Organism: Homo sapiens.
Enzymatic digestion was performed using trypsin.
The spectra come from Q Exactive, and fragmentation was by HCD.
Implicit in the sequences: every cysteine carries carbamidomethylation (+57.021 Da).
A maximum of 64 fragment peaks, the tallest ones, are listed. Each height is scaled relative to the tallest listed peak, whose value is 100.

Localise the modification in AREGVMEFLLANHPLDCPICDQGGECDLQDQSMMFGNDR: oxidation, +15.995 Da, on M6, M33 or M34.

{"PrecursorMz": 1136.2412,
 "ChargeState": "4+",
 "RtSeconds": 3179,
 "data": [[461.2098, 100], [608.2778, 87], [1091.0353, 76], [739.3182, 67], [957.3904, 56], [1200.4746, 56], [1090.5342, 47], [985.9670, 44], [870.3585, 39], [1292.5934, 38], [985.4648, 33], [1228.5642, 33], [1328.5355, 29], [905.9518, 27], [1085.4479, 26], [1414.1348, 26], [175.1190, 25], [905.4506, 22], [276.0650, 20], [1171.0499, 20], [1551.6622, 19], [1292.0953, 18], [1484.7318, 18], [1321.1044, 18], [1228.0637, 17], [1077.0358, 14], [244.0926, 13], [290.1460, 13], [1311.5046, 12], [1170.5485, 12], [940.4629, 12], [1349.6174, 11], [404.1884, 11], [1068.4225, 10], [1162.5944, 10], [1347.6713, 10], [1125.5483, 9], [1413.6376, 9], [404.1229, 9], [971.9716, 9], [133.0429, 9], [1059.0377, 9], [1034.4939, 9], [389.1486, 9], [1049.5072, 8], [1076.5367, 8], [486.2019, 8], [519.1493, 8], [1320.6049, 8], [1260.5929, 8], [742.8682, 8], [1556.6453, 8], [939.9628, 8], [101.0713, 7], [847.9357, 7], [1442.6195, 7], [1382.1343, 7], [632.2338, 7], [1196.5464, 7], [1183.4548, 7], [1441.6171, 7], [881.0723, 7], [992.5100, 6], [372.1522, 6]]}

AREGVM[+15.9949]EFLLANHPLDCPICDQGGECDLQDQSMMFGNDR, with M6 as the site. Ion(s) y8 at 957.3904, b19²⁺ at 1090.5342 and y10 at 1200.4746: match for M6, no match for M33. A fit to y6 at 739.3182, y8 at 957.3904 and y10 at 1200.4746 is obtained with M6 and not with M34.

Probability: 99%
Labelled peaks: y1 (175.12), y2 (290.15), y3 (404.19), y4 (461.21), y5 (608.28), y6 (739.32), y7 (870.36), y8 (957.39), y9 (1085.45), y10 (1200.47), y11 (1328.54), y12 (1441.62), y13 (1556.65), b9 (1049.51), b10 (1162.59), b12 (1347.67), b13 (1484.73), b13²⁺ (742.87), b15²⁺ (847.94), b16²⁺ (905.45), b17²⁺ (985.46), b19²⁺ (1090.53), b20²⁺ (1170.55), b21²⁺ (1228.06), b22²⁺ (1292.10), b23²⁺ (1320.60), b25²⁺ (1413.64), y9-NH3 (1068.42), y10-NH3 (1183.45), y11-NH3 (1311.50), int(DQ) (244.09), int(DC) (276.07), int(QDQ) (372.15), int(LDC) (389.15), int(CDQ) (404.12), int(PLDC) (486.20), Imm-Q (101.07), Imm-C(cam) (133.04), b16²⁺ M+1 (905.95), b17²⁺ M+1 (985.97), b19²⁺ M+1 (1091.04), b20²⁺ M+1 (1171.05), b21²⁺ M+1 (1228.56), b22²⁺ M+1 (1292.59), b23²⁺ M+1 (1321.10), b25²⁺ M+1 (1414.13), y12 M+1 (1442.62)